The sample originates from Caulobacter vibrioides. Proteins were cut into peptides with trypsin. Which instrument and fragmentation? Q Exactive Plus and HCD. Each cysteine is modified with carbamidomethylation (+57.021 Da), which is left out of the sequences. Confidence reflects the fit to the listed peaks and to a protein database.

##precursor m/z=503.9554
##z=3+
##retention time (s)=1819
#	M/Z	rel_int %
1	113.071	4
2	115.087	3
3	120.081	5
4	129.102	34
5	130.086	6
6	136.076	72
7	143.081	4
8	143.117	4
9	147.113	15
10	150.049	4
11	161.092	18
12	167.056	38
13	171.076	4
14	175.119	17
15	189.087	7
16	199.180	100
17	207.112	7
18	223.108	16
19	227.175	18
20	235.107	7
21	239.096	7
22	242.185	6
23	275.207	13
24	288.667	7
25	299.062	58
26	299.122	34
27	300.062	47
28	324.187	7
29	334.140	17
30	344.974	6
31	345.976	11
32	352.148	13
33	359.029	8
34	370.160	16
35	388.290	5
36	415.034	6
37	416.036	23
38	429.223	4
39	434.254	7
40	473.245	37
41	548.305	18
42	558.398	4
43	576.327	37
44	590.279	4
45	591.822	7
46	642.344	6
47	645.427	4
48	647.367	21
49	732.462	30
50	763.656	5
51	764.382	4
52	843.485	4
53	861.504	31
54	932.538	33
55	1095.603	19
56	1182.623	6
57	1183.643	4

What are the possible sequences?
IITSYAESSGILKK
Posterior probability: 0.99
Competing matches: n/a

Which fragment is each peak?
129.102 = y1-H2O; 130.086 = y1-NH3; 136.076 = immonium Y; 147.113 = y1; 161.092 = internal-TS-CO; 171.076 = internal-TS-H2O; 189.087 = internal-TS; 199.180 = a2; 207.112 = internal-YA-CO; 227.175 = b2; 235.107 = internal-YA; 242.185 = internal-LK; 275.207 = y2; 334.140 = internal-TSY-H2O; 352.148 = internal-TSY; 388.290 = y3; 548.305 = y10^2+; 558.398 = y5; 591.822 = y11^2+; 642.344 = y12^2+; 645.427 = y6; 732.462 = y7; 843.485 = y8-H2O; 861.504 = y8; 932.538 = y9; 1095.603 = y10; 1182.623 = y11

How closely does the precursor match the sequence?
The computed m/z is 503.9556; the error is therefore -0.4 ppm.

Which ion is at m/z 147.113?
m/z: 147.113 | Ion: y1 | Description: the last residue (K), charge 1+

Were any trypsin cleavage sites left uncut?
The chain stayed uncut after K13, which makes 1.